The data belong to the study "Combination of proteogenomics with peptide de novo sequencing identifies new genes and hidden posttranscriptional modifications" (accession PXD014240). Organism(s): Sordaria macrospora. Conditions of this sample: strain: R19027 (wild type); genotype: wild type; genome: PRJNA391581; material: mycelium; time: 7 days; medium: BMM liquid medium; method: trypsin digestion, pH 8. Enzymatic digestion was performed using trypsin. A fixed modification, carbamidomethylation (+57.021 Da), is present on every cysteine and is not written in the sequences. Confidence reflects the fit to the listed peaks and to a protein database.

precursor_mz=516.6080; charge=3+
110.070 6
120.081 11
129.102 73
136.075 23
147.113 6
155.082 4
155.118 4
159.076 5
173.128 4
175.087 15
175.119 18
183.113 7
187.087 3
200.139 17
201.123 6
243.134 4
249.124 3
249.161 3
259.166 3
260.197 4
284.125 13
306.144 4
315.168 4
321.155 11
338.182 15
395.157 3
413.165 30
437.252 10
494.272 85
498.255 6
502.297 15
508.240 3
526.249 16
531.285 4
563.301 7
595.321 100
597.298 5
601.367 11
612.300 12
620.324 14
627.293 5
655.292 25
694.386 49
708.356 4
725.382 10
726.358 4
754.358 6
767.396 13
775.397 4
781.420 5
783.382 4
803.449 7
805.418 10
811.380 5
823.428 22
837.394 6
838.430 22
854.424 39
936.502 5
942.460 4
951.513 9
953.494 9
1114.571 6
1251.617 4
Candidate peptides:
1. AKPGEEIEVTGVYR (prob. 98%)
Modifications: none
Chemical formula: C68H110N18O23
Taxon: Sordaria macrospora
Ion assignments:
595.321	y5
494.272	y4
694.386	y6
854.424	b8
413.165	int(PGEE)
655.292	int(PGEEIE)
136.075	Imm-Y
823.428	y7
175.119	y1
200.139	b2
526.249	int(PGEEI)
338.182	y2
284.125	int(PGE)
612.300	b6
321.155	y2-NH3
725.382	b7
437.252	y3
805.418	y7-H2O
953.494	b9
183.113	b2-NH3
201.123	int(VT)
837.394	b8-NH3
597.298	b12-NH3 2+
159.076	int(TG)
155.082	int(PG)
708.356	b7-NH3
1251.617	y11
173.128	int(VT-CO)
243.134	int(EI)